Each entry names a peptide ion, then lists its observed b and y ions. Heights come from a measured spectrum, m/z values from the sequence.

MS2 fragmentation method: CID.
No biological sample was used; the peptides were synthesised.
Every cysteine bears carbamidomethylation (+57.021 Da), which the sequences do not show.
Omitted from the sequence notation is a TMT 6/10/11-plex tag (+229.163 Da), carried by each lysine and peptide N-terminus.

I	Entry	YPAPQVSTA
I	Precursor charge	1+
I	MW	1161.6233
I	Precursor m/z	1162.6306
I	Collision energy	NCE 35
m/z (Th)   Height     Ion
377.203    2          y4
393.234    25         b1
490.286    9          b2
561.323    58         b3
602.314    63         y6
658.376    1          b4
673.352    3          y7
770.404    100        y8
786.435    47         b5
885.503    63         b6
972.535    36         b7
1073.583   33         b8

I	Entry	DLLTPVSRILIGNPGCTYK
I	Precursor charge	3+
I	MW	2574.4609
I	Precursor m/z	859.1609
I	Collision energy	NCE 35
m/z (Th)   Height     Ion
345.197    33         b1
376.276    28         y1
400.712    2          y4++
429.223    2          y5++
458.281    28         b2
477.749    15         y6++
534.771    5          y7++
539.339    21         y2
556.337    18         b8++
571.365    43         b3
612.879    15         b9++
619.824    3          y9++
640.387    16         y3
669.421    25         b10++
672.413    44         b4
676.366    5          y10++
725.963    20         b11++
732.908    8          y11++
754.474    18         b12++
769.466    7          b5
800.417    26         y4
810.958    13         y12++
811.496    74         b13++
868.534    8          b6
888.533    11         b15++
904.009    5          y14++
952.535    100        y15++
954.492    72         y6
955.566    34         b7
968.548    15         b16++
1003.059   57         y16++
1019.072   7          b17++
1059.601   51         y17++
1068.535   13         y7
1100.604   18         b18++
1111.667   2          b8
1116.143   72         y18++
1125.556   31         y8
1224.751   3          b9
1238.640   11         y9
1337.835   5          b10
1351.724   5          y10
1450.919   10         b11
1464.808   5          y11
1507.941   3          b12
1621.984   10         b13

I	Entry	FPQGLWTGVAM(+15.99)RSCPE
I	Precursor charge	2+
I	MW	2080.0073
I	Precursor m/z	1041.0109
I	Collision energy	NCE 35
m/z (Th)   Height     Ion
377.239    81         b1
405.144    5          y3
474.291    3          b2
483.213    2          y8++
492.176    2          y4
511.723    2          y9++
562.247    2          y10++
602.350    24         b3
648.277    16         y5
655.287    3          y11++
659.371    23         b4
711.829    5          y12++
740.340    21         y13++
772.456    60         b5
795.312    23         y6
804.369    5          y14++
838.943    19         b13++
852.895    40         y15++
866.349    24         y7
918.958    61         b14++
958.535    95         b6
965.418    13         y8
967.484    69         b15++
1022.439   40         y9
1059.583   55         b7
1116.604   15         b8
1123.487   32         y10
1215.672   45         b9
1286.709   24         b10
1309.566   39         y11
1422.650   5          y12
1433.745   10         b11
1479.672   19         y13
1607.730   3          y14
1676.878   3          b13
1704.783   100        y15
1836.909   2          b14

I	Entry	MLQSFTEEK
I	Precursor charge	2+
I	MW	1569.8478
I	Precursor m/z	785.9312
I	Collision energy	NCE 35
m/z (Th)   Height     Ion
361.211    74         b1
376.276    61         y1
474.295    58         b2
505.318    57         y2
602.353    77         b3
634.361    27         y3
689.385    42         b4
735.409    61         y4
836.454    27         b5
882.477    44         y5
937.501    21         b6
969.509    100        y6
1066.544   37         b7
1097.568   50         y7
1195.587   40         b8
1210.652   62         y8

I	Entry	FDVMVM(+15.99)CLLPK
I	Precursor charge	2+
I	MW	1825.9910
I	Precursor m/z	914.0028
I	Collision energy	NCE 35
m/z (Th)   Height     Ion
376.276    9          y1
377.239    5          b1
473.328    100        y2
492.266    32         b2
586.413    14         y3
591.334    14         b3
699.497    5          y4
722.374    23         b4
821.443    27         b5
859.527    14         y5
968.478    5          b6
1006.563   9          y6
1105.631   5          y7
1128.509   5          b7
1236.672   5          y8
1241.593   14         b8
1335.740   9          y9
1354.677   41         b9

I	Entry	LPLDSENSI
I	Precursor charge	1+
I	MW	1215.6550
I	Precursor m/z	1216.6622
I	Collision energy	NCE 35
m/z (Th)   Height     Ion
343.254    5          b1
440.307    2          b2
553.391    8          b3
668.418    100        b4
755.450    9          b5
874.415    65         y8
884.493    25         b6
998.536    26         b7
1085.568   29         b8